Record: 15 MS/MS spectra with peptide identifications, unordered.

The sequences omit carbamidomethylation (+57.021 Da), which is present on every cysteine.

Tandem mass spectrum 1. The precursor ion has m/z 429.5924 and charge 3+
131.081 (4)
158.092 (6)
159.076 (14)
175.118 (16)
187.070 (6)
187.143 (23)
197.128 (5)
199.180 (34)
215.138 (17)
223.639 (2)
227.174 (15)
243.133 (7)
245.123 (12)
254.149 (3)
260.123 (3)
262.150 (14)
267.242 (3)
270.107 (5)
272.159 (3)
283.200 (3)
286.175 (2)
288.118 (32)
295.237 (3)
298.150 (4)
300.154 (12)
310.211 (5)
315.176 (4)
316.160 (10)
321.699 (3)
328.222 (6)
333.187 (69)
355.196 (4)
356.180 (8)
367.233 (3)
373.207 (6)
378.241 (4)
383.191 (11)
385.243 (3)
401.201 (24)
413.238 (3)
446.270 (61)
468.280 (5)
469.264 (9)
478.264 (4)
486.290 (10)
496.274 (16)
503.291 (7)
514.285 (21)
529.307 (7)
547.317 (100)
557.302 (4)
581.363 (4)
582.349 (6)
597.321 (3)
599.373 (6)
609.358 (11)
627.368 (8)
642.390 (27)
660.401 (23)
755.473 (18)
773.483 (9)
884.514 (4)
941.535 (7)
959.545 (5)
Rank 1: LLTGELLTLASR, probability 99%
PTMs: none
Precursor mass error: -4.0 ppm
Intensity explained: 90%
Peak identities:
y1: 175.118
y2: 262.150
y3: 333.187
y4: 446.270
y4^2: 223.639
y5: 547.317
y6: 660.401
y7: 773.483
y9: 959.545
b2: 227.174
b3: 328.222
b4: 385.243
b5: 514.285
b6: 627.368
y1-NH3: 158.092
y2-NH3: 245.123
y3-H2O: 315.176
y3-NH3: 316.160
y5-H2O: 529.307
y6-H2O: 642.390
y6-H2O^2: 321.699
y7-H2O: 755.473
y7-H2O^2: 378.241
y8-H2O: 884.514
y9-H2O: 941.535
b3-H2O: 310.211
b4-H2O: 367.233
b5-H2O: 496.274
b6-H2O: 609.358
a2: 199.180
a5: 486.290
a6: 599.373
internal TG-CO: 131.081
internal TG: 159.076
internal GE: 187.070
internal LT-CO: 187.143
internal LT-H2O: 197.128
internal LT: 215.138
internal EL: 243.133
internal LTG-H2O: 254.149
internal TGE-H2O: 270.107
internal LTG: 272.159
internal TLA: 286.175
internal TGE: 288.118
internal GEL: 300.154
internal TLAS: 373.207
internal LTGE: 401.201
internal GELL: 413.238

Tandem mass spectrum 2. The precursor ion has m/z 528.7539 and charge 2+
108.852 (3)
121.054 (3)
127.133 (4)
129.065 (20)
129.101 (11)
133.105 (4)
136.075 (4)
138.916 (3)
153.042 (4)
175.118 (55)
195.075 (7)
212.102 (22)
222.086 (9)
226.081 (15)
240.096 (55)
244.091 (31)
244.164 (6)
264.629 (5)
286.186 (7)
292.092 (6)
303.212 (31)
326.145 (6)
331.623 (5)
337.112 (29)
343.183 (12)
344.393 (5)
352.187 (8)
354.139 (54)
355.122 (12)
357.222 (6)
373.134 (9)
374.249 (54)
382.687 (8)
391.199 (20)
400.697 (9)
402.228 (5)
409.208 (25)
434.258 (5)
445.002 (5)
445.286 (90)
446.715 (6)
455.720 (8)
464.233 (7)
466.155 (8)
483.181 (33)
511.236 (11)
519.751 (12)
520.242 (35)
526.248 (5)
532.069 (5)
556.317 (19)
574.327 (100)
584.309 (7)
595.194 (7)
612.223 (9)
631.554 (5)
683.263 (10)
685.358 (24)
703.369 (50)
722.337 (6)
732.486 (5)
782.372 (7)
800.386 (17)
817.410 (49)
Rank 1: [Gln->pyro-Glu]-QQNEEAAKR, probability 99%
PTMs: cyclisation to pyroglutamate on the N-terminus
Precursor mass error: -6.0 ppm
Intensity explained: 82%
Peak identities:
y1: 175.118
y2: 303.212
y3: 374.249
y4: 445.286
y5: 574.327
y6: 703.369
y6^2: 352.187
y7: 817.410
y7^2: 409.208
b2: 240.096
b3: 354.139
b4: 483.181
b5: 612.223
b6: 683.263
y2-NH3: 286.186
y3-NH3: 357.222
y5-H2O: 556.317
y6-H2O: 685.358
y6-H2O^2: 343.183
y7-NH3: 800.386
y7-NH3^2: 400.697
y8-H2O^2: 464.233
b2-H2O: 222.086
b3-NH3: 337.112
b4-NH3: 466.155
b5-NH3: 595.194
a2: 212.102
a3: 326.145
precursor-H2O^2: 519.751
precursor-NH3^2: 520.242
internal NE-H2O: 226.081
internal NE: 244.091
internal NEE-H2O: 355.122
internal NEE: 373.134

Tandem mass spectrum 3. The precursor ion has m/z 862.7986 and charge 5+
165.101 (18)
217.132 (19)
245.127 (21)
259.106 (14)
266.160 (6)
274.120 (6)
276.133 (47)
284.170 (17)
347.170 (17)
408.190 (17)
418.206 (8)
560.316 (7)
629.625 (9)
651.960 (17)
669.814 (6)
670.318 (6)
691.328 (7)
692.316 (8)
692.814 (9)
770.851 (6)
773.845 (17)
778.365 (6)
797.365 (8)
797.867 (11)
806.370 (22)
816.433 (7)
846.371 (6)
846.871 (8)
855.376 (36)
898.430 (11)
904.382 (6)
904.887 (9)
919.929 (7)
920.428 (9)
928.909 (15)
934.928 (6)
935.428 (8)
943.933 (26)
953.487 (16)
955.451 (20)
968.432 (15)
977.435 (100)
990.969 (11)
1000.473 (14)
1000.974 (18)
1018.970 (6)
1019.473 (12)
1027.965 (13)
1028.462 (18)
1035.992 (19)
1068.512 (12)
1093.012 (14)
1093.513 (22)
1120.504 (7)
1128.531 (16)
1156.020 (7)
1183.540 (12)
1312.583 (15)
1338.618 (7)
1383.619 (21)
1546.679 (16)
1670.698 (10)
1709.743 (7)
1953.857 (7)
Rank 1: FQAAMLAADDDRHITTEIANATPFYYAEDDHQQYLHK, probability 99%
PTMs: none
Precursor mass error: -5.7 ppm
Intensity explained: 79%
Peak identities:
y2: 284.170
y4: 560.316
y6: 816.433
y7: 953.487
y8: 1068.512
y9: 1183.540
y10: 1312.583
y11: 1383.619
y11^2: 692.316
y12: 1546.679
y12^2: 773.845
y13: 1709.743
y13^2: 855.376
y14^2: 928.909
y15: 1953.857
y15^2: 977.435
y15^3: 651.960
y16^2: 1027.965
y18^2: 1120.504
y19^2: 1156.020
b2: 276.133
b3: 347.170
b4: 418.206
b14^2: 778.365
b17^2: 943.933
b17^3: 629.625
b18^2: 1000.473
b19^2: 1035.992
b20^2: 1093.012
b21^2: 1128.531
y2-H2O: 266.160
y13-H2O^2: 846.371
y13-NH3^2: 846.871
y15-H2O^2: 968.432
b2-NH3: 259.106
b17-H2O^2: 934.928
b17-NH3^2: 935.428
internal PF-CO: 217.132
internal PF: 245.127
internal AAM: 274.120
internal PFY: 408.190
y11^2 iso1: 692.814
b18^2 iso1: 1000.974
y16^2 iso1: 1028.462
b20^2 iso1: 1093.513

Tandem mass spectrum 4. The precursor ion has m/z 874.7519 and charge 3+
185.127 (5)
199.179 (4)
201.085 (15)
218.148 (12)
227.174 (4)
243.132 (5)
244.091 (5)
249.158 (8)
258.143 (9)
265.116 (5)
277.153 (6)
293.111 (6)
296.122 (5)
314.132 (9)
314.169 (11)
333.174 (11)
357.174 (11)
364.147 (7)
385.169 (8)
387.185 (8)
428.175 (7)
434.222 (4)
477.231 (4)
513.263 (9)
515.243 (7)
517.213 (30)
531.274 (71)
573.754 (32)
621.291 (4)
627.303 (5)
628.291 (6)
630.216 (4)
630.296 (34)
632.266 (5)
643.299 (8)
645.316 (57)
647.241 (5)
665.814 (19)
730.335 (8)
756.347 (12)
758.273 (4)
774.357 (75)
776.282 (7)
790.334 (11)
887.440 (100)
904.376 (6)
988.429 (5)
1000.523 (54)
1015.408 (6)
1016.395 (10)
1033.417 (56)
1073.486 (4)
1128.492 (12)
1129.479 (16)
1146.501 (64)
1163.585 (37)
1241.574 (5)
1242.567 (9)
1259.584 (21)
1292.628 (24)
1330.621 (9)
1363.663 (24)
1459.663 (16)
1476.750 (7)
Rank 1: SAVEQQM[Oxidation]NELLAEYLLENPTDAK, probability 99%
PTMs: oxidation on M7
Precursor mass error: -7.3 ppm
Intensity explained: 85%
Peak identities:
y2: 218.148
y3: 333.174
y4: 434.222
y5: 531.274
y6: 645.316
y7: 774.357
y8: 887.440
y9: 1000.523
y10: 1163.585
y11: 1292.628
y12: 1363.663
y13: 1476.750
b3: 258.143
b4: 387.185
b5: 515.243
b6: 643.299
b7: 790.334
b8: 904.376
b9: 1033.417
b10: 1146.501
b11: 1259.584
b12: 1330.621
b13: 1459.663
y5-H2O: 513.263
y6-H2O: 627.303
y6-NH3: 628.291
y7-H2O: 756.347
b9-H2O: 1015.408
b9-NH3: 1016.395
b10-H2O: 1128.492
b10-NH3: 1129.479
b11-H2O: 1241.574
b11-NH3: 1242.567
internal LA: 185.127
internal LL-CO: 199.179
internal AE: 201.085
internal LL: 227.174
internal EL: 243.132
internal NE: 244.091
internal YL-CO: 249.158
internal EY-CO: 265.116
internal YL: 277.153
internal EY: 293.111
internal PTD-H2O: 296.122
internal PTD: 314.132
internal LAE: 314.169
internal VEQ: 357.174
internal AEY: 364.147
internal PTDA: 385.169
internal NPTD: 428.175
internal LAEY: 477.231

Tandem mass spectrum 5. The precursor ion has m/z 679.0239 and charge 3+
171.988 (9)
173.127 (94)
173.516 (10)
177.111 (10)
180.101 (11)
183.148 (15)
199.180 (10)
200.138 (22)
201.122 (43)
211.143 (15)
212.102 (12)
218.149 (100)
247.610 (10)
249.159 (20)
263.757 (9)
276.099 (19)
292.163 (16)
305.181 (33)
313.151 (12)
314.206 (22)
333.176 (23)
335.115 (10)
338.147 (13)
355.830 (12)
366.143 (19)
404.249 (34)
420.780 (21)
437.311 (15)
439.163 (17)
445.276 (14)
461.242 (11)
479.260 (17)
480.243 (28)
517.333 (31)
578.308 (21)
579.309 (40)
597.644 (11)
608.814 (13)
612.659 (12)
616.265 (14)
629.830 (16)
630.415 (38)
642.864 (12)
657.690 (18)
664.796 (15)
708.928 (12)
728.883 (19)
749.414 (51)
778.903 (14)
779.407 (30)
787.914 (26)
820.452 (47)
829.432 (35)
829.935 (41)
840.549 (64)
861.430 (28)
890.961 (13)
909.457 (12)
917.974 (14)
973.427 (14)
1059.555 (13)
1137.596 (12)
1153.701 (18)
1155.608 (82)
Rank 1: SLIM[Oxidation]QYKPTHAAVVFDAK, probability 99%
PTMs: oxidation on M4
Precursor mass error: -5.4 ppm
Intensity explained: 60%
Peak identities:
y2: 218.149
y3: 333.176
y4: 480.243
y5: 579.309
y7: 749.414
y8: 820.452
y9^2: 479.260
y11: 1155.608
y11^2: 578.308
y14^2: 787.914
y15^2: 861.430
y16^2: 917.974
b2: 201.122
b3: 314.206
b4: 461.242
b13^2: 728.883
b16^2: 909.457
y2-H2O: 200.138
y11-H2O: 1137.596
y14-H2O^2: 778.903
y14-NH3^2: 779.407
y15-CH4SO^2: 829.432
a2: 173.127
precursor-CH4SO^3: 657.690
internal M[Oxidation]Q: 276.099
internal YK: 292.163
internal M[Oxidation]QY: 439.163
y15-CH4SO^2 iso1: 829.935

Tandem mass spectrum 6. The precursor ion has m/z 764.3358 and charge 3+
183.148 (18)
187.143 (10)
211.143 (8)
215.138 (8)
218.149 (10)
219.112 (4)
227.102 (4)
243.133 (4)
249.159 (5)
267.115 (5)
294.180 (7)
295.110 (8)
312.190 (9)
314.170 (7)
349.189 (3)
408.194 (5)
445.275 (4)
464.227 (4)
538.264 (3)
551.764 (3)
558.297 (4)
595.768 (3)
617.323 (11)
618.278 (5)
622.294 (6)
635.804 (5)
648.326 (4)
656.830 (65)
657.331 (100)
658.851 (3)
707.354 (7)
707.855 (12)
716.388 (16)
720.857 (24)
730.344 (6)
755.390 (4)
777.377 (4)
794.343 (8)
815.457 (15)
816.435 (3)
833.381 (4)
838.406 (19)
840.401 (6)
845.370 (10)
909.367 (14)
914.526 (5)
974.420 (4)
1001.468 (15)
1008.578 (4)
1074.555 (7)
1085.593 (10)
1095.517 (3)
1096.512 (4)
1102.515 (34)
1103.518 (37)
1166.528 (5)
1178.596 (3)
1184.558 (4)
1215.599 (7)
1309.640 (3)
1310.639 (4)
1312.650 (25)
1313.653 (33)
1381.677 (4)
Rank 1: YMLVDGQGNFGSIDGDSAAAM[Oxidation]R, probability 90%
PTMs: oxidation on M21
Precursor mass error: -6.0 ppm
Intensity explained: 20%
Peak identities:
y4: 464.227
y8: 794.343
y9: 909.367
b2: 295.110
b3: 408.194
b5: 622.294
y6-CH4SO: 558.297
y8-CH4SO: 730.344
y9-CH4SO: 845.370
y12-CH4SO: 1102.515
a2: 267.115
y12-CH4SO iso1: 1103.518

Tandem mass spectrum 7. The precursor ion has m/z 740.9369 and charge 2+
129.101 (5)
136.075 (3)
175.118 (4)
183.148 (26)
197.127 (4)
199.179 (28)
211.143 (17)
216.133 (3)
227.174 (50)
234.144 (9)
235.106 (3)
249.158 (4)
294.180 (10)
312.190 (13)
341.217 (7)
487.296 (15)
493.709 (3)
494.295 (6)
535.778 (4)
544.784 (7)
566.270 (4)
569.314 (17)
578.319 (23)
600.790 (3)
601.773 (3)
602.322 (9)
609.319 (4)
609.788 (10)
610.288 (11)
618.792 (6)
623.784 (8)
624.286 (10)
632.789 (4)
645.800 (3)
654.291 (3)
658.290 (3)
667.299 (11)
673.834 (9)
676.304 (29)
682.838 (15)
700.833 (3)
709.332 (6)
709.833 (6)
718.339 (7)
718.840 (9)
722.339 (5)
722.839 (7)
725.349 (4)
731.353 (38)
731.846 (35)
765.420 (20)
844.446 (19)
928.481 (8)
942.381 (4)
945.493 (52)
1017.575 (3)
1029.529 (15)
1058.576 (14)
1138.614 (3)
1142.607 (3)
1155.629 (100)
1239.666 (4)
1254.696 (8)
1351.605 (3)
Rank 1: ILVPLTIEDAQIR, probability 99%
PTMs: none
Precursor mass error: -4.6 ppm
Intensity explained: 52%
Peak identities:
y1: 175.118
y4: 487.296
y5: 602.322
y7: 844.446
y8: 945.493
y9: 1058.576
y10: 1155.629
y10^2: 578.319
y11: 1254.696
b2: 227.174
y10-H2O^2: 569.314
a2: 199.179
internal PL-CO: 183.148
internal VP: 197.127
internal PL: 211.143
internal PLT-H2O: 294.180
internal PLT: 312.190

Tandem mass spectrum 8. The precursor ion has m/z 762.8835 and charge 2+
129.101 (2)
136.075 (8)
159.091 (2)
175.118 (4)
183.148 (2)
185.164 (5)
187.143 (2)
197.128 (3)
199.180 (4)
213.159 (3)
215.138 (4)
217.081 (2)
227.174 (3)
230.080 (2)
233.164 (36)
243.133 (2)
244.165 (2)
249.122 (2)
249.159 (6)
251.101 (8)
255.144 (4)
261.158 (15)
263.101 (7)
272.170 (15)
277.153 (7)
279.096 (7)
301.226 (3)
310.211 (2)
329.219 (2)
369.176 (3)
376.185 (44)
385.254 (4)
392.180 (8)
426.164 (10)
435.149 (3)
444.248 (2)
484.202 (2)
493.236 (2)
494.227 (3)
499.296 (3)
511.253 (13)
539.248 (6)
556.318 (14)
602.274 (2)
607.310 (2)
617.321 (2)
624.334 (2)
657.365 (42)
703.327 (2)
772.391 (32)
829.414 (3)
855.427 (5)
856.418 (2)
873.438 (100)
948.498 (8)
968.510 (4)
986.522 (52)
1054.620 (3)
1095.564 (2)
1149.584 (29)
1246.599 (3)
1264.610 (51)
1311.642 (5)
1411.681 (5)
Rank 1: LFDYLTDTGNLPR, probability 99%
PTMs: none
Precursor mass error: -6.3 ppm
Intensity explained: 87%
Peak identities:
y1: 175.118
y2: 272.170
y3: 385.254
y4: 499.296
y5: 556.318
y6: 657.365
y7: 772.391
y8: 873.438
y9: 986.522
y10: 1149.584
y11: 1264.610
y12: 1411.681
b2: 261.158
b3: 376.185
b4: 539.248
y2-NH3: 255.144
y8-H2O: 855.427
y8-NH3: 856.418
y9-H2O: 968.510
y11-H2O: 1246.599
a2: 233.164
a4: 511.253
internal LT-CO: 187.143
internal LT-H2O: 197.128
internal LT: 215.138
internal TD: 217.081
internal YL-CO: 249.159
internal DY-CO: 251.101
internal FD: 263.101
internal YL: 277.153
internal DY: 279.096
internal DYL: 392.180
internal FDY: 426.164
immonium Y: 136.075

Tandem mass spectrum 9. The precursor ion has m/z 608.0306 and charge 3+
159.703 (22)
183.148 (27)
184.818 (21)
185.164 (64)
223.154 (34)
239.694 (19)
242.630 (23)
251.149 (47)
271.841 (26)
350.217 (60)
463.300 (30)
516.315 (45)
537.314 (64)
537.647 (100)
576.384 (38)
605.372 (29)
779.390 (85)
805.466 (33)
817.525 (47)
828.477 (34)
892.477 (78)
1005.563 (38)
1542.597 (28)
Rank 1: VIHILIQLIEKEM[Oxidation]VK, probability 99%
PTMs: oxidation on M13
Precursor mass error: -5.4 ppm
Intensity explained: 76%
Peak identities:
y6: 779.390
y7: 892.477
y8: 1005.563
y13^2: 805.466
y13^3: 537.314
b3: 350.217
b4: 463.300
b5: 576.384
b7: 817.525
y7-CH4SO: 828.477
a2: 185.164
internal IH-CO: 223.154
internal IH: 251.149
y13^3 iso1: 537.647

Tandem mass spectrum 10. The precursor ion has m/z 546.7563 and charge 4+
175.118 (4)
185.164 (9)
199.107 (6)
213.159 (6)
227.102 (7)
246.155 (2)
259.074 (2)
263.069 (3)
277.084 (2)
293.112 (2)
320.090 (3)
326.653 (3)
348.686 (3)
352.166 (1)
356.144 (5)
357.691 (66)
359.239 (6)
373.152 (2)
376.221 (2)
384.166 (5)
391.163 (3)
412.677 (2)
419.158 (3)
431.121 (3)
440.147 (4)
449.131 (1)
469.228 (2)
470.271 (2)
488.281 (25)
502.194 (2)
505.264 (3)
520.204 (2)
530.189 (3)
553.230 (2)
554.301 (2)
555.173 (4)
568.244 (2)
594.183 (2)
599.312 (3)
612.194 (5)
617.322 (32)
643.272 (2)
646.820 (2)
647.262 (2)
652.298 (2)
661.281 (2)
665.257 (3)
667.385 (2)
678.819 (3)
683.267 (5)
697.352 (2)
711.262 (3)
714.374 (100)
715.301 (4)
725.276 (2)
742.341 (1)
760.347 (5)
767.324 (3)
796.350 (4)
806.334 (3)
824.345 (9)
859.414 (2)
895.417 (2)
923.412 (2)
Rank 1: EDRANELM[Oxidation]EEFHIEHLR, probability 90%
PTMs: oxidation on M8
Precursor mass error: -4.8 ppm
Intensity explained: 4%
Peak identities:
y1: 175.118
y4: 554.301
y5: 667.385
y10^2: 678.819
b6: 715.301
y10-CH4SO^2: 646.820
b5-H2O: 568.244

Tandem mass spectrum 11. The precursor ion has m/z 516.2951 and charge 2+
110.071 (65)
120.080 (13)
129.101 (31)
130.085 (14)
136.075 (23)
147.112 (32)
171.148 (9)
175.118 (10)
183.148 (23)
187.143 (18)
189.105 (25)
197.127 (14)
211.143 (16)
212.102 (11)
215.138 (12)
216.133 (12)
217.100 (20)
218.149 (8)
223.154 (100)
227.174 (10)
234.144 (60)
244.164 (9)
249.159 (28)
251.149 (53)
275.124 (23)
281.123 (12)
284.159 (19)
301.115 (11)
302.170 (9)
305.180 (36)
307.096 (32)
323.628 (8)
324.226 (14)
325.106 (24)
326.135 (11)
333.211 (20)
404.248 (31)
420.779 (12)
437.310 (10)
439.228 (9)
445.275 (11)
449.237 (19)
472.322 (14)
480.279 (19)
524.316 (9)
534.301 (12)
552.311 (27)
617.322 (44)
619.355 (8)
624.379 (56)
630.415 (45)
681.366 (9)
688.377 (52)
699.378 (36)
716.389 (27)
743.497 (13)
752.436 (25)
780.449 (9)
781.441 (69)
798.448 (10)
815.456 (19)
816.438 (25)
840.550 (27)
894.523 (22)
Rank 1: HISTIFVSK, probability 99%
PTMs: none
Precursor mass error: -5.3 ppm
Intensity explained: 44%
Peak identities:
y1: 147.112
y2: 234.144
y3: 333.211
y4: 480.279
y7: 781.441
y8: 894.523
b2: 251.149
b4: 439.228
b5: 552.311
b6: 699.378
b7: 798.448
y1-H2O: 129.101
y1-NH3: 130.085
y2-H2O: 216.133
b5-H2O: 534.301
b6-H2O: 681.366
a2: 223.154
a5: 524.316
internal IST-H2O: 284.159
internal IST: 302.170
internal STIF: 449.237
immonium H: 110.071
immonium F: 120.080

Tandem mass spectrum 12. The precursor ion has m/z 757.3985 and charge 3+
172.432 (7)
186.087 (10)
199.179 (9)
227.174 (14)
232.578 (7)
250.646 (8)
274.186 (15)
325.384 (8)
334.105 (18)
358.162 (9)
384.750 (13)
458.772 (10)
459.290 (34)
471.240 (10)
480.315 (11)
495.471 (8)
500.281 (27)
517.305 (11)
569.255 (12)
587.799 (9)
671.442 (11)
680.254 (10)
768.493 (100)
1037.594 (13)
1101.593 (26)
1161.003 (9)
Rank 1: ANEGTLLLDEIGEM[Oxidation]PLVLQAK, probability 90%
PTMs: oxidation on M14
Precursor mass error: -6.1 ppm
Intensity explained: 66%
Peak identities:
y4: 459.290
y6: 671.442
y7: 768.493
y7^2: 384.750
y10: 1101.593
b2: 186.087
y10-CH4SO: 1037.594
b6-NH3: 569.255
internal LL-CO: 199.179
internal LL: 227.174
internal GEM[Oxidation]: 334.105
internal LDE: 358.162
internal LLDE: 471.240

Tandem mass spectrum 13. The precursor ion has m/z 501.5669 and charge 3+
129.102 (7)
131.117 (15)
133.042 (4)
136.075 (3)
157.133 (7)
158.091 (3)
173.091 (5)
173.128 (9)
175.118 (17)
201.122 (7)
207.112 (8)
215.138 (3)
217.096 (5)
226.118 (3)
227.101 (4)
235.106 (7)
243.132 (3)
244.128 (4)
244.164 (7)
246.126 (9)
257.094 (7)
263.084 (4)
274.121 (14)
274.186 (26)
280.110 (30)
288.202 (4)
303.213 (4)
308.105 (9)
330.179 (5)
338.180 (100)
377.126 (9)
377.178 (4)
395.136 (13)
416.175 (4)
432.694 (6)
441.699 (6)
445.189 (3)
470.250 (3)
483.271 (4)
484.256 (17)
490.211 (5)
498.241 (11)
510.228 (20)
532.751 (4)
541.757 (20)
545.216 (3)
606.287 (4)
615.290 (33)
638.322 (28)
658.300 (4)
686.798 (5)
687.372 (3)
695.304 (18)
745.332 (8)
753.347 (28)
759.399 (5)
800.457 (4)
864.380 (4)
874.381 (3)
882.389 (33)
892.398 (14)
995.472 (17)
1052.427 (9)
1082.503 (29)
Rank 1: LCFSLEDKGDYR, probability 99%
PTMs: only the fixed ones
Precursor mass error: -5.5 ppm
Intensity explained: 76%
Peak identities:
y1: 175.118
y2: 338.180
y4: 510.228
y5: 638.322
y6: 753.347
y6^2: 377.178
y7: 882.389
y7^2: 441.699
y8: 995.472
y8^2: 498.241
y9: 1082.503
y9^2: 541.757
y10^2: 615.290
y11^2: 695.304
b2: 274.121
y1-NH3: 158.091
y7-H2O: 864.380
y7-H2O^2: 432.694
y9-H2O^2: 532.751
y10-H2O^2: 606.287
y11-NH3^2: 686.798
b4-H2O: 490.211
a2: 246.126
internal SL-CO: 173.128
internal SL: 201.122
internal FS-CO: 207.112
internal LE-CO: 215.138
internal FS-H2O: 217.096
internal FS: 235.106
internal LE: 243.132
internal DK: 244.128
internal CF-CO: 280.110
internal CF: 308.105
internal CFS-H2O: 377.126
internal CFS: 395.136
internal DKGD: 416.175
internal SLED: 445.189
immonium C(cam): 133.042
immonium Y: 136.075

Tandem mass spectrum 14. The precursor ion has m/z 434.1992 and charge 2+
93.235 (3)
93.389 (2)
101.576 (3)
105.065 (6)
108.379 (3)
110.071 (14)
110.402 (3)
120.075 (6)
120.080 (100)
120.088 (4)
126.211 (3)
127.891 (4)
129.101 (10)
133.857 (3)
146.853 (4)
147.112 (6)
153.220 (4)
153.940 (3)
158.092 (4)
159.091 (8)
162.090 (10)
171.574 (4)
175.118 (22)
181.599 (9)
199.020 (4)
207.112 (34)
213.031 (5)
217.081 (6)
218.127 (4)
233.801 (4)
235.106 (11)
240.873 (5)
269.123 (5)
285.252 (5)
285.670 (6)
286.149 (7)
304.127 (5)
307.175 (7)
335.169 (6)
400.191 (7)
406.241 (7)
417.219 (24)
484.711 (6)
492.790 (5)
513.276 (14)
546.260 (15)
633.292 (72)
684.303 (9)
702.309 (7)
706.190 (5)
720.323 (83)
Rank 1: FSSENQR, probability 99%
PTMs: none
Precursor mass error: -5.1 ppm
Intensity explained: 66%
Peak identities:
y1: 175.118
y3: 417.219
y4: 546.260
y5: 633.292
y6: 720.323
b2: 235.106
y1-NH3: 158.092
y2-NH3: 286.149
y3-NH3: 400.191
y6-H2O: 702.309
b3-H2O: 304.127
a2: 207.112
internal SE: 217.081
immonium F: 120.080

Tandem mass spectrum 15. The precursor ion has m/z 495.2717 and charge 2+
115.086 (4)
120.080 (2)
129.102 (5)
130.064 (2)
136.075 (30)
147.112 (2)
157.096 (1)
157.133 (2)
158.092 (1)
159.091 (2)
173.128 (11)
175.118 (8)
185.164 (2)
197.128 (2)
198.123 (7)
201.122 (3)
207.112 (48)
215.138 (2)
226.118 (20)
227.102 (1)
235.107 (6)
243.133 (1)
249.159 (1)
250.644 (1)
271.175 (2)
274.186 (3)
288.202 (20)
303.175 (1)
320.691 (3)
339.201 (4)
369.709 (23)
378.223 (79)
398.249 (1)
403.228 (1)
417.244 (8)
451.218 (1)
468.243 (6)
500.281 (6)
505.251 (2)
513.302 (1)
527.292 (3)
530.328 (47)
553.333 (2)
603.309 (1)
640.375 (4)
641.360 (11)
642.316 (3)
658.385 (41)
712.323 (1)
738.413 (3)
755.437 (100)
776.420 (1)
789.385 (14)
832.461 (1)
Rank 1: AYPQLELR, probability 99%
PTMs: none
Precursor mass error: -5.4 ppm
Intensity explained: 85%
Peak identities:
y1: 175.118
y2: 288.202
y3: 417.244
y4: 530.328
y5: 658.385
y6: 755.437
y6^2: 378.223
b2: 235.107
y1-NH3: 158.092
y2-NH3: 271.175
y4-NH3: 513.302
y5-H2O: 640.375
y5-NH3: 641.360
y5-H2O^2: 320.691
y6-NH3: 738.413
y6-NH3^2: 369.709
a2: 207.112
internal PQ-CO: 198.123
internal LE-CO: 215.138
internal PQ: 226.118
internal LE: 243.133
internal PQL: 339.201
internal PQLE: 468.243
immonium Y: 136.075

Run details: Enzyme: trypsin. Peptides were fragmented with HCD and the spectra were recorded on Orbitrap Fusion Lumos.